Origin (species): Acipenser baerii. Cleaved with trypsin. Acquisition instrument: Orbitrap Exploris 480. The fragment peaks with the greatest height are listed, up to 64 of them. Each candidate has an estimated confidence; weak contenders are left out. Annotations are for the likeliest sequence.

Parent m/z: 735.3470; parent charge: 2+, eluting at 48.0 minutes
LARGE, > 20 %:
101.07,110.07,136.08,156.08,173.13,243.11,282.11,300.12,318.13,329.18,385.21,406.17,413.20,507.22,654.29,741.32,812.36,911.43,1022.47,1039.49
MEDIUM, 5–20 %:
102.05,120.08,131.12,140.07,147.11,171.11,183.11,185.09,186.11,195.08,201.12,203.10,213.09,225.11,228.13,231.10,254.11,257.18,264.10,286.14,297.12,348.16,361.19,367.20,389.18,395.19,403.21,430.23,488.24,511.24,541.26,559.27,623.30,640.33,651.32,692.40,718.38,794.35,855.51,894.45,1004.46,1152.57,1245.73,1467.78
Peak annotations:
| m/z | ion |
|---|---|
| 156.08 | y1 +H |
| 243.11 | y2 +S |
| 406.17 | y3 +Y |
| 507.22 | y4 +T |
| 654.29 | y5 +F |
| 741.32 | y6 +S |
| 812.36 | y7 +A |
| 911.43 | y8 +V |
| 1039.49 | y9 +Q |
| 1152.57 | y10 +L |
| 231.10 | b2 +ET |
| 318.13 | b3 +S |
| 559.27 | b5 +LQ |
| 794.35 | y7-H2O |
| 1022.47 | y9-NH3 |
| 511.24 | y9-H2O++ |
| 213.09 | b2-H2O |
| 300.12 | b3-H2O |
| 413.20 | b4-H2O |
| 541.26 | b5-H2O |
| 640.33 | b6-H2O |
| 203.10 | a2 |
| 171.11 | internal VA |
| 173.13 | internal SL-CO |
| 183.11 | internal SL-H2O |
| 201.12 | internal SL |
| 228.13 | internal QV |
| 329.18 | internal SLQ |
| 430.23 | internal TSLQ |
| 101.07 | imm Q |
| 110.07 | imm H |
| 120.08 | imm F |
| 136.08 | imm Y |
Putative IDs:
1. ETSLQVASFTYSH | 99%
Formula: C65H96N16O23
Calculated monoisotopic mass: 1468.6834 Da
Precursor mass error: -2.7 ppm
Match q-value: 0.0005
Observed mass: 1468.679 Da
Cleavage: one end was not made by the enzyme